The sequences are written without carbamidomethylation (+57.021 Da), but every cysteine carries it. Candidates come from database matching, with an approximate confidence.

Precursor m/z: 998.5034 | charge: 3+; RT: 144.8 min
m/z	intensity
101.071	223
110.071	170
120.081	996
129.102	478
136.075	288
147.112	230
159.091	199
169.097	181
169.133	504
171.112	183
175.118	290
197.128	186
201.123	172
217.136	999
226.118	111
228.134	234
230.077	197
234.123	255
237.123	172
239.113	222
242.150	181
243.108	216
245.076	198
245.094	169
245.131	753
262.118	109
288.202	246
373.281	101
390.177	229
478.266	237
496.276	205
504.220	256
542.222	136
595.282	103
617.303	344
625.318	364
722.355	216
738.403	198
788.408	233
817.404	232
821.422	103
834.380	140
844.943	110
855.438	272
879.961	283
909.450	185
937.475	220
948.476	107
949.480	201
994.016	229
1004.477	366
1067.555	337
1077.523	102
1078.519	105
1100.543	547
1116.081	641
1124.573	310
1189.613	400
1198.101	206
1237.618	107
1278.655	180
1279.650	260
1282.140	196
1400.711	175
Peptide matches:
* IMEGPAFNFLDAPAVRVTGADVPM[Oxidation]PYAK (90%)
Formula: C136H209N33O39S2
Monoisotopic mass: 2992.4827 Da
Precursor error: +1.9 ppm
Share of listed intensity explained: 48%
Protein: Pyruvate dehydrogenase E1 component subunit beta, mitochondrial (PDHB, P11177)
Order taken from the database: I1-M2, E3-G4, P5-A6, F9-L10, A12-G19, A20-D21, P23-M24, P25-A27
Peak labels:
217.136,a2
120.081,F immonium
245.131,b2
169.133,internal VP-CO
129.102,y1-H2O
1067.555,y20²⁺
1124.573,y21²⁺
136.075,Y immonium
879.961,y17²⁺
234.123,internal FN-CO
478.266,y4
147.112,y1
994.016,b19²⁺
937.475,y18²⁺
722.355,y6
1198.101,y22²⁺
1282.140,y24²⁺
197.128,internal VP
171.112,internal AV
169.097,internal PA
201.123,y2-NH3
245.094,internal PM[Oxidation]
226.118,internal GPA
262.118,internal FN
1078.519,b21-NH3²⁺
821.422,y7

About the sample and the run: The sample material stems from Homo sapiens. The sample: method: strong cation exchange fractionation; extract: strong cation exchange peptide fraction; fraction: SCX fraction X. Protein cleavage by trypsin. The method of fragmentation was HCD.